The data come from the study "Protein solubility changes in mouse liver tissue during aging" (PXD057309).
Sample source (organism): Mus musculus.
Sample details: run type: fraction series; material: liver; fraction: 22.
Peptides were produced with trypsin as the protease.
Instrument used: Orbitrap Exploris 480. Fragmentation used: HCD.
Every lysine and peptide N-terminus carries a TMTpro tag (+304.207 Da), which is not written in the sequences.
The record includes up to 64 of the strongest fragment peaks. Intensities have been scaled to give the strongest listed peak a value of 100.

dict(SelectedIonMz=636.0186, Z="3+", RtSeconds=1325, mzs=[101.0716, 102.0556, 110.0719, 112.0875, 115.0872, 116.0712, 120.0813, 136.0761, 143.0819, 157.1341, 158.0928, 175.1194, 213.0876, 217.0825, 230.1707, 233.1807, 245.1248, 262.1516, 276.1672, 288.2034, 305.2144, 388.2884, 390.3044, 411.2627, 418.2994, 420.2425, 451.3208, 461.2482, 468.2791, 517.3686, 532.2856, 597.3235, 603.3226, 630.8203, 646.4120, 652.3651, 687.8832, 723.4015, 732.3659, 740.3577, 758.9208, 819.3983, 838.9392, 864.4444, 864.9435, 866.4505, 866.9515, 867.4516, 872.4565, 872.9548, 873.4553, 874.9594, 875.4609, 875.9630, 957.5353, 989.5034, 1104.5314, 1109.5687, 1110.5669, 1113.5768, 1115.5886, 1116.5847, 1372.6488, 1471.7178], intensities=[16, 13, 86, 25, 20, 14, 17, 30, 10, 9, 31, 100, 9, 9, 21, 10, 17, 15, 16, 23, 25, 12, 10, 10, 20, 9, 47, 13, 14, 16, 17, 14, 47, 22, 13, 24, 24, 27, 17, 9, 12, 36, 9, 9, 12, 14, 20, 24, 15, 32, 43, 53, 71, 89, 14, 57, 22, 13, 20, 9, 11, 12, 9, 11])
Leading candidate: IVERDGLSEAAAQSR, very strong, 99%
Molecular formula: C73[13C]7H137N23[15N]2O28
Calculated monoisotopic mass: 1905.0240 Da
Precursor mass error: +5.2 ppm
Intensity explained: 44%
Organism: Mus musculus
Precursor neutral mass: 1905.034 Da
Residues whose order the peaks leave open: G6-L7
Ion assignments: [(101.0716, "Q immonium"), (102.0556, "E immonium"), (112.0875, "R-17 immonium"), (158.0928, "y1-17"), (175.1194, "y1"), (245.1248, "y2-17"), (262.1516, "y2"), (305.2144, "tag ion"), (390.3044, "a1"), (418.2994, "b1"), (461.2482, "y4"), (517.3686, "b2"), (532.2856, "y5"), (603.3226, "y6"), (630.8203, "y12^2+"), (646.4120, "b3"), (652.3651, "b9^2+"), (687.8832, "b10^2+"), (723.4015, "b11^2+"), (732.3659, "y7"), (758.9208, "b12^2+"), (819.3983, "y8"), (957.5353, "b6-17"), (989.5034, "y10"), (1104.5314, "y11"), (1372.6488, "y13-17"), (1471.7178, "y14-17")]